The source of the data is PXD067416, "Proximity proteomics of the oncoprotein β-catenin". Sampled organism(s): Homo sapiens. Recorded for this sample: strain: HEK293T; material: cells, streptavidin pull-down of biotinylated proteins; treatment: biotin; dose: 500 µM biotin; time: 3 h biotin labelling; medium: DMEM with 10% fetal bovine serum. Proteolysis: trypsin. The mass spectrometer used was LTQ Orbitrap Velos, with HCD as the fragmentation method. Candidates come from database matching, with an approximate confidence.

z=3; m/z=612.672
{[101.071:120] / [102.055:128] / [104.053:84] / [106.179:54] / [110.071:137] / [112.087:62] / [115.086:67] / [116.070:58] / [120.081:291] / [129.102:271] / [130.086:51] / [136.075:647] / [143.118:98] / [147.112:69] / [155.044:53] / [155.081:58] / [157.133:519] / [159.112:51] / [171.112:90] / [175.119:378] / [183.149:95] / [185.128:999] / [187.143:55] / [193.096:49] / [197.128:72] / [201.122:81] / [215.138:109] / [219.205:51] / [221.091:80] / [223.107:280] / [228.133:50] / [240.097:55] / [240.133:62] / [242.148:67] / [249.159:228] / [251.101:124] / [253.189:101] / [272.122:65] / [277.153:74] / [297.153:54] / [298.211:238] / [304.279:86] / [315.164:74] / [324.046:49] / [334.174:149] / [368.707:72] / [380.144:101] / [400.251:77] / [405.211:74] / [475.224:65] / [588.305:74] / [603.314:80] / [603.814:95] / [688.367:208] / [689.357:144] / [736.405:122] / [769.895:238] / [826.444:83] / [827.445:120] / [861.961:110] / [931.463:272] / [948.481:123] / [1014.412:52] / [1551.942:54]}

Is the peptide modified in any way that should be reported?
No, none to report.

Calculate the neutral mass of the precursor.
Computed: 1834.994 Da. Method: (m/z − 1.00728) × 3.

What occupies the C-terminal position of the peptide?
Arginine, R.

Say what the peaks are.
- b(2), 185.128
- Imm-Y, 136.075
- a(2), 157.133
- y(1), 175.119
- y(7)-NH3, 931.463
- y(13)++, 769.895
- b(3), 298.211
- internal LY-CO, 249.159
- y(12)++, 688.367
- internal LYG, 334.174
- Imm-E, 102.055
- y(7), 948.481
- y(5), 736.405
- y(15)++, 861.961
- internal GL-CO, 143.118
- y(10)++ M+1, 603.814
- internal GL, 171.112
- y(14)++, 826.444
- internal SI, 201.122
- internal YG, 221.091
- y(10)++, 603.314
- internal GLGS, 315.164
- internal ALYG, 405.211
- internal LY, 277.153
- y(5)++, 368.707
- Imm-R-NH3, 112.087
- internal GLG, 228.133
- internal YG-CO, 193.096

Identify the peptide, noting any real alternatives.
{"IALYGLGSIPDERLYR": 0.99}